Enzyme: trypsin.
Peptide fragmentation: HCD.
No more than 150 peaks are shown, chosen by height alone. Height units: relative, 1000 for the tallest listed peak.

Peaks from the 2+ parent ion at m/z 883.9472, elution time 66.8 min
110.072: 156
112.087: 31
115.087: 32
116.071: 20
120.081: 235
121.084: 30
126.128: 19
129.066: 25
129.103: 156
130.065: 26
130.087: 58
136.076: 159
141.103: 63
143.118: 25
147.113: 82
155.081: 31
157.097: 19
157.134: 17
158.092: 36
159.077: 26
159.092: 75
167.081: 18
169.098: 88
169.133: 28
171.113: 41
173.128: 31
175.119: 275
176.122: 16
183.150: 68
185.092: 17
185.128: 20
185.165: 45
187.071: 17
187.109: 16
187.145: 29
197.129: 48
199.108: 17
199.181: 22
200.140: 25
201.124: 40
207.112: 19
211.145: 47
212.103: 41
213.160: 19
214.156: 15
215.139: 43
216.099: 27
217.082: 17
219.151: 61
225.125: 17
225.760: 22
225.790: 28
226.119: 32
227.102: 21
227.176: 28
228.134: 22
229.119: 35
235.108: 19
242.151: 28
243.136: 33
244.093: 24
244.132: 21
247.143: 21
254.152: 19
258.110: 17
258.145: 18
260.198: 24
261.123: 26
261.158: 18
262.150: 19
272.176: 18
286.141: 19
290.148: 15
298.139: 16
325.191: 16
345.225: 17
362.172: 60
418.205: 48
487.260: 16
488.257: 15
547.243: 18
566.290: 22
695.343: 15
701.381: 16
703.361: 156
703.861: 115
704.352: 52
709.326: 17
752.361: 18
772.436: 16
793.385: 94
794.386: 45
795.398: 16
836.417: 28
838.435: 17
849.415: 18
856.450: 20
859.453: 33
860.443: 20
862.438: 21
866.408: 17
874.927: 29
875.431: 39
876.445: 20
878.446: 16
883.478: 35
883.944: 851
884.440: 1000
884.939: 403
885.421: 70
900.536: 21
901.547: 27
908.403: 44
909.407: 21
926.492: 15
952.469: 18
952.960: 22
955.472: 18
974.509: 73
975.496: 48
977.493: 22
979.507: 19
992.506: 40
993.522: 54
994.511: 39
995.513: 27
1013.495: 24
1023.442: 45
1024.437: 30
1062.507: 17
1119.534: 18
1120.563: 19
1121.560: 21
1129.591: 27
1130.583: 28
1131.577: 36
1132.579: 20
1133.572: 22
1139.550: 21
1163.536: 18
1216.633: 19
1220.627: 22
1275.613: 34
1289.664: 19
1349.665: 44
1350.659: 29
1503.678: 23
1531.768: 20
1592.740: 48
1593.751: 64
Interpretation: FVDLLRDDFVEQDR
Match confidence: 0.90
Error: +9.2 ppm | Explained intensity: 54% | Bond coverage: 10 of 13 | Neutral mass: 1765.880 Da | Specificity: one end was not made by the enzyme
Interpreted peaks: 175.12 (y1 +R), 290.15 (y2 +D), 418.21 (y3 +Q), 547.24 (y4 +E), 793.39 (y6 +FV), 908.40 (y7 +D), 1023.44 (y8 +D), 703.36 (y11++ +LLR), 247.14 (b2 +FV), 362.17 (b3 +D), 859.45 (b7), 974.51 (b8 +D), 1121.56 (b9 +F), 1220.63 (b10 +V), 1349.67 (b11 +E), 1592.74 (b13 +QD), 158.09 (y1-NH3), 1275.61 (y10-NH3), 1503.68 (y12-NH3), 752.36 (y12-NH3++), 219.15 (a2), 874.93 (precursor-H2O++), 875.43 (precursor-NH3++), 883.94 (precursor++), 112.09 (immonium R-NH3), 120.08 (immonium F), 121.08 (immonium F isotope), 176.12 (y1 isotope), 703.86 (y11++ isotope), 794.39 (y6 isotope), 884.44 (precursor++ isotope), 884.94 (precursor++ 2nd isotope), 909.41 (y7 isotope), 1024.44 (y8 isotope), 1350.66 (b11 isotope), 1593.75 (b13 isotope)